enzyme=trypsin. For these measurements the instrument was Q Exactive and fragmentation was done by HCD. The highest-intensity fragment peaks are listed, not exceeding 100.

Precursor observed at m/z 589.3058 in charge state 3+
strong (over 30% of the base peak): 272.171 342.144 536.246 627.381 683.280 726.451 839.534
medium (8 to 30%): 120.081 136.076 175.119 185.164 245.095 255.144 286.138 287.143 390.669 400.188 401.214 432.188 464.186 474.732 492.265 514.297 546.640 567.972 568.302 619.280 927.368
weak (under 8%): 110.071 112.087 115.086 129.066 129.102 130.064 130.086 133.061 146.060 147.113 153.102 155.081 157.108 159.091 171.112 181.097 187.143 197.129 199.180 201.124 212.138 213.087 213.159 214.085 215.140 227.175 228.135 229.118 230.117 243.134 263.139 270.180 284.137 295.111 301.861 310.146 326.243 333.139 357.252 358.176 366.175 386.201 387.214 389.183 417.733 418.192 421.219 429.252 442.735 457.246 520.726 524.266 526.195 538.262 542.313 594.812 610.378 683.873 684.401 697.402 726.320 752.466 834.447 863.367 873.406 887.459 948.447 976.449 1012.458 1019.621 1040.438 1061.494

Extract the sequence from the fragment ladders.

Precursor neutral mass is 1764.896 Da (m/z 589.3058, charge state 3+).

y series read C-terminus first; origin at water plus a proton (19.018):
y1 175.119: +156.101 = R
y2 272.171: +97.052 = P
y3 401.214: +129.043 = E
y4 514.297: +113.083 = L/I
y5 627.381: +113.084 = L/I
y6 726.451: +99.070 = V
y7 839.534: +113.083 = L/I
Spacing between the final y ion and MH+: 926.37 = a gap of unknown composition

Start at 1.007 (a proton) and follow the b series from the N-terminus:
b? 421.219: +420.212 = a gap of unknown composition
b? 536.246: +115.027 = D
b? 683.280: +147.034 = M(+15.99)
b? 927.368: +244.088 = a gap that fits D + E, or M(+15.99) + P (order open)

Combined: [gap 420.212]DM(ox)[gap 244.088]LVLLEPR. These steps give only the mass of each gap. Mass does not tell L from I, so L stands for either.

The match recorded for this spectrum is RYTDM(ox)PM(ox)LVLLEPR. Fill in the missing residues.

420.212 = RYT (calculated 420.212)
244.088 = PM(ox) (calculated 244.088)
Total: 1764.890 Da calculated, 1764.896 Da from the precursor.

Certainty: secure
What each peak is: y1 +R 175.119, y2 +P 272.171, y3 +E 401.214, y4 +L 514.297, y5 +L 627.381, y6 +V 726.451, y7 +L 839.534, y9(2+) +PM(ox) 542.313, b3 +RYT 421.219, b4 +D 536.246, b5 +M(ox) 683.280, b5(2+) 342.144, b6(2+) +P 390.669, b7 +M(ox) 927.368, b7(2+) 464.186, b8(2+) +L 520.726, y1-18 157.108, y2-17 255.144, y9-64 1019.621, b5-64 619.280, b5-18(2+) 333.139, b7-64 863.367, b8-64 976.449, precursor-64(3+) 567.972, int(LV-28) 185.164, int(LL-28) 199.180, int(LV) 213.159, int(LE-28) 215.140, int(LL) 227.175, int(LE) 243.134, int(M(ox)P) 245.095, int(LVL) 326.243, int(PM(ox)L) 358.176, int(PM(ox)LV) 457.246, imm R-17 112.087, imm Y 136.076, precursor-64(3+) iso1 568.302